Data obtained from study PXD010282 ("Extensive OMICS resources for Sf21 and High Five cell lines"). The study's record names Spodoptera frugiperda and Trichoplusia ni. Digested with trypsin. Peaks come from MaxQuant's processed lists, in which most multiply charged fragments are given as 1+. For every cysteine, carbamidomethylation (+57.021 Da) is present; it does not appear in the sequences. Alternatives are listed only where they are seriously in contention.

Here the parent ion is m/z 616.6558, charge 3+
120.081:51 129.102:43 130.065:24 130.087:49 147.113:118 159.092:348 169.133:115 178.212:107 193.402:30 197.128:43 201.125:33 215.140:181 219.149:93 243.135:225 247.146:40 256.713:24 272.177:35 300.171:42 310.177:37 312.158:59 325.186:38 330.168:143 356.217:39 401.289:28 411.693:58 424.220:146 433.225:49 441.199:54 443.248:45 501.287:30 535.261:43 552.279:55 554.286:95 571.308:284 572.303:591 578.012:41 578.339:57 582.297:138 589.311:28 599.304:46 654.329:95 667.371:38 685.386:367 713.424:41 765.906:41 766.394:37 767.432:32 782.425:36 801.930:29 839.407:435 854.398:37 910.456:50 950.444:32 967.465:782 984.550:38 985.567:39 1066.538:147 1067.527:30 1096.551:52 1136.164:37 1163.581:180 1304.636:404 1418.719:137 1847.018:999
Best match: LEISELPVGAWTQNYK (prob. 99%)
PTMs: none
Theoretical neutral mass: 1846.9465 Da
Matched intensity: 60%
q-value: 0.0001
Taxon: Trichoplusia ni
Peak labels: 967.465 y8; 572.303 b5; 839.407 y6; 685.386 b6; 159.092 immonium W; 243.135 b2; 215.140 a2; 1163.581 y10; 1066.538 y9; 424.220 y3; 330.168 internal-EIS; 582.297 y10^2; 147.113 y1; 169.133 internal-PV-28; 554.286 b5-18; 312.158 internal-EIS-18; 411.693 y6-17^2; 552.279 y4; 910.456 y7; 130.087 y1-17; 443.248 b4; 535.261 y4-17; 129.102 y1-18; 197.128 internal-PV; 356.217 b3; 325.186 internal-PVGA; 667.371 b6-18; 310.177 y2; 782.425 b7; 201.125 internal-IS; 950.444 y8-17